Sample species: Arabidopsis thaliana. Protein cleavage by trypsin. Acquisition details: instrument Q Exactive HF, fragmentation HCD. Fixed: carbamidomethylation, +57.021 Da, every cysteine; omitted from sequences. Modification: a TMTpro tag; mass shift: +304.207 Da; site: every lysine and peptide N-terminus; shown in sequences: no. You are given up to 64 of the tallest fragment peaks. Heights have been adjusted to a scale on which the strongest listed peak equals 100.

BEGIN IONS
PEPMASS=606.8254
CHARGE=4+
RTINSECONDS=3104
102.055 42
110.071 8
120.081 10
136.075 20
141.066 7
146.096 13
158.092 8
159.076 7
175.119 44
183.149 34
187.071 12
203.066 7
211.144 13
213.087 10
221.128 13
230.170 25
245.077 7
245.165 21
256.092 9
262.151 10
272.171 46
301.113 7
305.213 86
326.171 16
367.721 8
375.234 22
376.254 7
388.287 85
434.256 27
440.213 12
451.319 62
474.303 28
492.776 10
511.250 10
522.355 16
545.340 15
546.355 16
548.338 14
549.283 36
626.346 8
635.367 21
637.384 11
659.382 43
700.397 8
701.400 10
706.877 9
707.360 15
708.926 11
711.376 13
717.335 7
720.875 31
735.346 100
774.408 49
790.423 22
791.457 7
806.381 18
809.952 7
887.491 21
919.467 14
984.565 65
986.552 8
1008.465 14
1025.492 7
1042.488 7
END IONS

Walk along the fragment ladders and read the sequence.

The uncharged mass of the precursor at m/z 606.8254 (4+) is 2423.272 Da.

From a start of water plus a proton (19.018), the y ions read from the C-terminal end:
y1 175.119: +156.101 = R
y2 262.151: +87.032 = S
y3 375.234: +113.083 = L/I
y4 474.303: +99.069 = V
y5 545.340: +71.037 = A
y6 659.382: +114.042 = N
y7 774.408: +115.026 = D
y8 887.491: +113.083 = L/I
Delta mass, final y ion to intact peptide (MH+): 1536.79 = a gap that this step does not resolve

Start at 1.007 (a proton) and follow the b series from the N-terminus:
b1 434.256: +433.249 = E with the terminal +304.21
b2 549.283: +115.027 = D
b 735.346: +186.063 = possibly W, or A + D, or E + G (order not shown)
b 806.381: +71.035 = A

Between the cleavages of b 806.381 and y 887.491, by the precursor mass: 731.42 = a gap that this step does not resolve

Combined: ED[gap 186.063]A[gap 731.42]LDNAVLSR. These steps give only the mass of each gap. L stands for leucine or isoleucine, which have the same mass.

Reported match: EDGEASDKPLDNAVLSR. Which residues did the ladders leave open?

GE accounts for the 186.063 gap (calc. 186.064).
SDK(tmtpro)P accounts for the 731.42 gap (calc. 731.414).
Whole peptide: calculated 2423.279 Da, measured 2423.272.

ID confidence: confident, 99%
Ion assignments:
102.06	imm. E
141.07	int(AS-18)
158.09	y1-17
159.08	int(AS)
175.12	y1
183.15	int(PL-28)
187.07	int(GE)
203.07	int(SD)
211.14	int(PL)
262.15	y2
301.11	int(DNA)
305.21	tag ion
326.17	int(PLD)
375.23	y3
434.26	b1
440.21	int(PLDN)
474.30	y4
492.78	y9^2
511.25	int(PLDNA)
545.34	y5
548.34	int(DK)
549.28	b2
635.37	int(SDK)
659.38	y6
708.93	y10^2
717.34	b4-18
720.88	b8^2
735.35	b4
774.41	y7
806.38	b5
809.95	y12^2
887.49	y8